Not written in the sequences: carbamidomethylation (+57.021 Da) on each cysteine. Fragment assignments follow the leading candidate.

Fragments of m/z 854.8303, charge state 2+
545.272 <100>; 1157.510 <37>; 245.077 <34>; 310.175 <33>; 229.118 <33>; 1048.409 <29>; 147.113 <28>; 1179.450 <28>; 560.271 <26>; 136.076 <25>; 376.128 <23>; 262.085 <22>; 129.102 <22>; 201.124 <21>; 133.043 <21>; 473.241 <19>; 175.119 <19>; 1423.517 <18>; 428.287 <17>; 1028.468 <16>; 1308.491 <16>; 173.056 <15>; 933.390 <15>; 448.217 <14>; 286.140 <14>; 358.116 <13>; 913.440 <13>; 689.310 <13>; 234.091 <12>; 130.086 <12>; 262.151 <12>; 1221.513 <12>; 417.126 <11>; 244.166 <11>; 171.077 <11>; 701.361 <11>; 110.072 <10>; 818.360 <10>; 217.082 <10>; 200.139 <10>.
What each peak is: y1+ (147.11); y2+ (310.18); y3+ (473.24); y4+ (560.27); y5+ (689.31); y6+ (818.36); y7+ (933.39); y8+ (1048.41); y9+ (1179.45); y10+ (1308.49); y11+ (1423.52); b2+ (173.06); b3+ (286.14); y1-H2O+ (129.10); y1-NH3+ (130.09); Imm-Y (136.08)
Best match: GDIDEMDDEESYYK
Chance of being right: 0.99
Modifications: none | Elemental formula: C71H101N15O32S | Monoisotopic mass: 1707.6458 Da | Precursor mass error: +0.2 ppm | Matched intensity: 40% | Bonds covered: 12 of 13 | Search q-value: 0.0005 | Order not shown by the fragments: G1-D2

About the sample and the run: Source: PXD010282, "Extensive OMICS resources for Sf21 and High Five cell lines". Species in the dataset: Spodoptera frugiperda and Trichoplusia ni. Proteolysis: trypsin. Fragments with a clear isotope pattern were recalculated as singly charged ions.